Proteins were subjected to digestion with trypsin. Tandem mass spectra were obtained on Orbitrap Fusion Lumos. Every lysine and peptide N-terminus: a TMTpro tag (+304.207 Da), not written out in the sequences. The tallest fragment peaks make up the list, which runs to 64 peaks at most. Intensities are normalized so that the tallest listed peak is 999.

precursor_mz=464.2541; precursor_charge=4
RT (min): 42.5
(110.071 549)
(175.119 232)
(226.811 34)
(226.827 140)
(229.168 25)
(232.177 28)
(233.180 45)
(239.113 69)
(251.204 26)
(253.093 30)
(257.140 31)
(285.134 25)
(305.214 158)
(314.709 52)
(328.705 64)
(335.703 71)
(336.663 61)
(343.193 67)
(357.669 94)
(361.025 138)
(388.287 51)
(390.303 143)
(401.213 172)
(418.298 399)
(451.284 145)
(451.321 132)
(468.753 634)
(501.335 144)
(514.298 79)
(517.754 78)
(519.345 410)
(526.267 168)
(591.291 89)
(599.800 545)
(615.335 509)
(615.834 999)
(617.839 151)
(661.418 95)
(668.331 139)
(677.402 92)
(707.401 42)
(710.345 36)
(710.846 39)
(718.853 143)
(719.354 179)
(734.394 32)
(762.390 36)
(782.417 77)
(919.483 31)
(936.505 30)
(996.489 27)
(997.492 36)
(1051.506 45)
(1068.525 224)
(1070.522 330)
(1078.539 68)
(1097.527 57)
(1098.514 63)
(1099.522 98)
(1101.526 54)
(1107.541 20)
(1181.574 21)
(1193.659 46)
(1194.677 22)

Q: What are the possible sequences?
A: ITHFDHERIPER
Estimated confidence: high

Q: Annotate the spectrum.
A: {"468.753": "y7++", "110.071": "H immonium", "599.800": "y9++", "519.345": "b2", "418.298": "b1", "175.119": "y1", "719.354": "y11++ iso1", "401.213": "y3", "526.267": "y8++", "305.214": "cleaved tag", "501.335": "b2-H2O", "718.853": "y11++", "390.303": "a1", "668.331": "y10++", "591.291": "y9-NH3++", "514.298": "y4", "517.754": "y8-NH3++", "782.417": "y6-NH3", "335.703": "y5++", "239.113": "internal-TH", "328.705": "b3++", "710.846": "y11-NH3++ iso1", "710.345": "y11-NH3++", "257.140": "internal-HF-CO", "936.505": "y7", "253.093": "internal-DH", "285.134": "internal-HF", "1181.574": "y9-NH3"}

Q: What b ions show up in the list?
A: b1, b2 and b3.

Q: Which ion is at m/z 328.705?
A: At m/z 328.705 the ion is b3++, which denotes the first 3 residues (ITH), charge 2+.

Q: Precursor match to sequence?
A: The mass error is +0.2 ppm, as the calculated m/z is 464.2540.